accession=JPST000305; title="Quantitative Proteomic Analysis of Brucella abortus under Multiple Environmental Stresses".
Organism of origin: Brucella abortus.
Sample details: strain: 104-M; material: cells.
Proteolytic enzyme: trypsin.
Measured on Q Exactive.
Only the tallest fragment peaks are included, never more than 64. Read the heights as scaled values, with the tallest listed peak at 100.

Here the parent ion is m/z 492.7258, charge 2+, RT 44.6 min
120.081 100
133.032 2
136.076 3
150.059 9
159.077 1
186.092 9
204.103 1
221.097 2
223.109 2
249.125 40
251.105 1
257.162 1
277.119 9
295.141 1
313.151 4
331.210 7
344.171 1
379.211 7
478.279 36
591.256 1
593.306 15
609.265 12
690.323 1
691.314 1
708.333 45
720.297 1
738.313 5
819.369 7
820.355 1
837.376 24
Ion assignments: 120.08 F immonium, 708.33 y6, 249.13 a2, 478.28 y4, 837.38 y7, 593.31 y5, 277.12 b2, 819.37 y7-18, 331.21 y3, 257.16 y2-17, 820.36 y7-17, 691.31 y6-17, 690.32 y6-18
Candidate peptides: {"FEDDFGRV": 0.99}
Molecular formula: C44H61N11O15
Theoretical neutral mass: 983.4349 Da
Error: +2.2 ppm
Bonds covered: 5 of 7
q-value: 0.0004
Protein: mannose-1-phosphate guanylyltransferase (BruAb1_0561, Q57EJ2)
Measured neutral mass: 983.437 Da
Order not fixed by the main ion series: G6-V8